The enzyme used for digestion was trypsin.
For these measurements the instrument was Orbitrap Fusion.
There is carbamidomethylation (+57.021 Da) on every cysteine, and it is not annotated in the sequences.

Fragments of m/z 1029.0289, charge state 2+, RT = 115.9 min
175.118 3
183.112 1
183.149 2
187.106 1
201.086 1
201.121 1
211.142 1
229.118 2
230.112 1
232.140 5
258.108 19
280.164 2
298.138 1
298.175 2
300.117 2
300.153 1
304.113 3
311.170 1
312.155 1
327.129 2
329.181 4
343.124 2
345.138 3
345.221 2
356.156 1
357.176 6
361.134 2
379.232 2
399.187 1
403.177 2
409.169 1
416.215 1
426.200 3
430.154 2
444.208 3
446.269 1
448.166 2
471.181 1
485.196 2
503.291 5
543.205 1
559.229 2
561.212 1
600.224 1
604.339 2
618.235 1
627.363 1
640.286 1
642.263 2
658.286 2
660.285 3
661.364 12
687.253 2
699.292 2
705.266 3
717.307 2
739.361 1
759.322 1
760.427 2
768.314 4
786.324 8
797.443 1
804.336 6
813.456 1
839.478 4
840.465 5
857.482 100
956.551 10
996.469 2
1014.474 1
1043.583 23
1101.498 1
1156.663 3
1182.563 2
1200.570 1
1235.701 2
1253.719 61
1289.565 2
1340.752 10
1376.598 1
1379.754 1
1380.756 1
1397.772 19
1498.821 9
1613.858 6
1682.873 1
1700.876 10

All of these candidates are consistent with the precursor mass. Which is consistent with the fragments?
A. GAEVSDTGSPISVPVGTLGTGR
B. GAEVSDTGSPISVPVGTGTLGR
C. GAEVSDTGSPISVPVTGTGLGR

The peptide is GAEVSDTGSPISVPVGTGTLGR (B). Matched b and y ions: 27 for A, 29 for B and 27 for C.

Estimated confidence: confident, 99%
Marked peaks:
y9	857.482
y13	1253.719
y11	1043.583
b3	258.108
y15	1397.772
y7	661.364
y14	1340.752
y10	956.551
y18	1700.876
y16	1498.821
b9-H2O	786.324
y17	1613.858
b9	804.336
b4	357.176
y5	503.291
y2	232.140
a4	329.181
y9-H2O	839.478
b5	444.208
int(SDT)	304.113
y1	175.118
b7	660.285
y12	1156.663
b5-H2O	426.200
int(EV)	229.118
int(PI-CO)	183.149
y13-H2O	1235.701
y6	604.339
b13-H2O	1182.563
b8-H2O	699.292
b11-H2O	996.469
int(SPI)	298.175
b8	717.307
y3	345.221
y8	760.427
int(SPI-H2O)	280.164
int(SDTG)	361.134
b6	559.229
int(PI)	211.142
y15-NH3	1380.756
y15-H2O	1379.754
int(IS-H2O)	183.112
a3	230.112
int(VS)	187.106
y4	446.269
int(AE)	201.086
y18-H2O	1682.873
int(IS)	201.121
b12	1101.498
b11	1014.474
b13	1200.570
y13^2	627.363
a5	416.215
int(AEV)	300.153